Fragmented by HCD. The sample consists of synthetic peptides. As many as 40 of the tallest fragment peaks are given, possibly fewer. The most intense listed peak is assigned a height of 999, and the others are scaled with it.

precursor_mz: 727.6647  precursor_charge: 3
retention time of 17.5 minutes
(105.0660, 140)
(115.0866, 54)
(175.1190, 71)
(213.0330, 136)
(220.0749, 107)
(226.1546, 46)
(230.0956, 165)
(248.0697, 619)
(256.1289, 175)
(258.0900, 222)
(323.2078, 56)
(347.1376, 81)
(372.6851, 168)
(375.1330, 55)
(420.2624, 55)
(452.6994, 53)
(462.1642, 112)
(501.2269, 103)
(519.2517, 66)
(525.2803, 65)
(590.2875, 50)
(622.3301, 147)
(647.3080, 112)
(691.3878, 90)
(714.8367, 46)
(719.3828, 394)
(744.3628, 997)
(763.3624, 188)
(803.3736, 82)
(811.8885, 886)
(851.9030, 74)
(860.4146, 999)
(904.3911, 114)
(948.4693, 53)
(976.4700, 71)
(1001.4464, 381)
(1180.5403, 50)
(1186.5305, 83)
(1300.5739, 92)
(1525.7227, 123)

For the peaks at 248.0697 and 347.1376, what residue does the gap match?
Difference 99.0679, in line with valine (V) (residue mass 99.0684).

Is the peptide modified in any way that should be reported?
Yes, modified as follows: carbamidomethylation on C2 and carbamidomethylation on C14.

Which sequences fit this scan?
SC[Carbamidomethyl]VDPPPKNGGAPC[Carbamidomethyl]PGASQER
Estimated probability: 0.99

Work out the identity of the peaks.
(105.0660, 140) ?
(115.0866, 54) ?
(175.1190, 71) y1
(213.0330, 136) ?
(220.0749, 107) a2
(226.1546, 46) int(PK)
(230.0956, 165) int(PC[Carbamidomethyl]-CO)
(248.0697, 619) b2
(256.1289, 175) ?
(258.0900, 222) int(PC[Carbamidomethyl])
(323.2078, 56) int(PPK)
(347.1376, 81) b3
(372.6851, 168) y7(2+)
(375.1330, 55) int(C[Carbamidomethyl]VD)
(420.2624, 55) int(PPPK)
(452.6994, 53) y8(2+)
(462.1642, 112) b4
(501.2269, 103) y9(2+)
(519.2517, 66) y4
(525.2803, 65) int(PKNGGA)
(590.2875, 50) y5
(622.3301, 147) ?
(647.3080, 112) y6
(691.3878, 90) ?
(714.8367, 46) y14(2+)
(719.3828, 394) ?
(744.3628, 997) y7
(763.3624, 188) y15(2+)
(803.3736, 82) y16-NH3(2+)
(811.8885, 886) y16(2+)
(851.9030, 74) y17-NH3(2+)
(860.4146, 999) y17(2+)
(904.3911, 114) y8
(948.4693, 53) ?
(976.4700, 71) ?
(1001.4464, 381) y9
(1180.5403, 50) b12
(1186.5305, 83) y12
(1300.5739, 92) y13
(1525.7227, 123) y15

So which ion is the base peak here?
The annotation at m/z 860.4146 is y17(2+), which stands for the last 17 residues (PPPKNGGAPCPGASQER), charge 2+.